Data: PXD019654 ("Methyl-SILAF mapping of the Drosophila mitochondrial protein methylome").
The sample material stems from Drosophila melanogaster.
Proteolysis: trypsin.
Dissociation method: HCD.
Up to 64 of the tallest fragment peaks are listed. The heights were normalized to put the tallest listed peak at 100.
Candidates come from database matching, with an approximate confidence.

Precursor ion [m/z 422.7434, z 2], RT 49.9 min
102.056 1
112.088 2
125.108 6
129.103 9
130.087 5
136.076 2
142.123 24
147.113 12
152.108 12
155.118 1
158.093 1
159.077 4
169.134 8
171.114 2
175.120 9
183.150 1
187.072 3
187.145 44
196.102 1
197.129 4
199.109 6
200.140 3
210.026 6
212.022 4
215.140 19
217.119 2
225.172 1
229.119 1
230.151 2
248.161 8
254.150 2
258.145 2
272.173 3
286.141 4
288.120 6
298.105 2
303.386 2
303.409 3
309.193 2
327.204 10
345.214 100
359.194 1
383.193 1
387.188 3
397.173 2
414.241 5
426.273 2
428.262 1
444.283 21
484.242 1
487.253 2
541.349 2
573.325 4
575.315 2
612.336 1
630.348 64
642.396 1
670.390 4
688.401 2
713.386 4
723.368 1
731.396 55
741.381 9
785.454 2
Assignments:
345.214,y3
630.348,y6
731.396,y7
187.145,a2
444.283,y4
215.140,b2
147.113,y1
327.204,y3-H2O
129.103,y1-H2O
248.161,y2
288.120,int TGE
199.109,int PT
130.087,y1-NH3
713.386,y7-H2O
159.077,int TG
197.129,b2-H2O
286.141,int GEV
573.325,y5
187.072,int GE
387.188,int TGEV
230.151,y2-H2O
171.114,int PT-CO
426.273,y4-H2O
254.150,b3-H2O
383.193,b4-H2O
612.336,y6-H2O
102.056,E immonium
229.119,int EV
Sequences that fit:
* LTGEVPTK	0.99
Molecular formula: C37H65N9O13
Cleavage: one end was not made by the enzyme
Order not fixed by the main ion series: none